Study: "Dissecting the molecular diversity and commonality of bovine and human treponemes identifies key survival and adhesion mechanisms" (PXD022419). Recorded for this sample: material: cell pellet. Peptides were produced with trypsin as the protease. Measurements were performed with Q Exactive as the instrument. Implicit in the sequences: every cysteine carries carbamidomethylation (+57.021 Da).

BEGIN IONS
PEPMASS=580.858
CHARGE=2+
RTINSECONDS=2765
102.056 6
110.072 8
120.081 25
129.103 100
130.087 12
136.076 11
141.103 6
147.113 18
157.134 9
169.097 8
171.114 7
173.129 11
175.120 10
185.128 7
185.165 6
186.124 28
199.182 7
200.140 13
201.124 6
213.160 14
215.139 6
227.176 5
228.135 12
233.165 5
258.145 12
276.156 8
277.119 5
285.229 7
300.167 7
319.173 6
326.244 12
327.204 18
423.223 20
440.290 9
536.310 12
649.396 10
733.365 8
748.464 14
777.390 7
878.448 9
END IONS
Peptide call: GKNIVLLFEK, probability 99%
Elemental formula: C55H93N13O14; Monoisotopic mass: 1159.6965 Da; Intensity explained: 63%; Backbone bonds with an ion: 8 of 9; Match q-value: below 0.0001; Precursor neutral mass: 1159.701 Da; Residues the ladder does not order: G1-K2
Explained peaks: imm E = 102.056, imm F = 120.081, y1-H2O = 129.103, y1-NH3 = 130.087, y1 = 147.113, b2-NH3 = 169.097, b2 = 186.124, y2-H2O = 258.145, y2 = 276.156, b3 = 300.167, internal IVL = 326.244, internal NIV = 327.204, y3 = 423.223, internal NIVL = 440.290, y4 = 536.310, y5 = 649.396, y6 = 748.464